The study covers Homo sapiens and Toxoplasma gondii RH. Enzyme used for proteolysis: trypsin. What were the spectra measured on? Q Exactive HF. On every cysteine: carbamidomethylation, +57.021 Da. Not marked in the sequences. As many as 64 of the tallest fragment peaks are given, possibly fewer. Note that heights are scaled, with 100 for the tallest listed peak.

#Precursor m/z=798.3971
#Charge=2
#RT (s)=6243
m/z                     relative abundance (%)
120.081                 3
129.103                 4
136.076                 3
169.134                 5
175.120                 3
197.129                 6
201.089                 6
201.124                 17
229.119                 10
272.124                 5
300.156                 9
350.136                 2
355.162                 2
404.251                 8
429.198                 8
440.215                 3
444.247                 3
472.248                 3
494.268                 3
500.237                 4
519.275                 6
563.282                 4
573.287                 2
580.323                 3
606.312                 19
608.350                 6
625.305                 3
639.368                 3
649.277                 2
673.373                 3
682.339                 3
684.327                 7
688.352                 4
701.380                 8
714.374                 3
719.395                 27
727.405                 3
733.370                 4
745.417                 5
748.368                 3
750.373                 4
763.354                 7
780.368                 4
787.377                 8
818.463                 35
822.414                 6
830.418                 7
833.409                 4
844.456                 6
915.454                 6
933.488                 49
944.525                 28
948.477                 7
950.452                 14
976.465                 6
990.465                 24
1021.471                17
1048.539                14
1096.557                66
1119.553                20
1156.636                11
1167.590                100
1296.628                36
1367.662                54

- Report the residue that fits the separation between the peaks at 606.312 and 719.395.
  Taking the difference yields 113.083, in agreement with leucine or isoleucine (L/I), residue mass 113.084.

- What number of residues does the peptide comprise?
  Residue count: 14.

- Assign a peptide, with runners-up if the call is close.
  DIAEAYDVLSDKEK - confident

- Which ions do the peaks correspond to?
  y1-H2O at 129.103 | immonium Y at 136.076 | internal-AE at 201.089 | a2 at 201.124 | b2 at 229.119 | internal-AEA at 272.124 | b3 at 300.156 | internal-AYD at 350.136 | y3 at 404.251 | b4 at 429.198 | internal-LSDK at 444.247 | b5 at 500.237 | y4 at 519.275 | y5 at 606.312 | y6-H2O at 701.380 | y6 at 719.395 | y7 at 818.463 | y8 at 933.488 | b9 at 990.465 | y9 at 1096.557 | y10 at 1167.590 | y11 at 1296.628 | y12 at 1367.662

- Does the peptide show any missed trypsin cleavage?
  Number missed: 1, directly after K12.

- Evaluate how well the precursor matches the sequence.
  The theoretical m/z is 798.3936, which gives an error of +4.4 ppm.

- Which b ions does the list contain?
  b2, b3, b4, b5 and b9.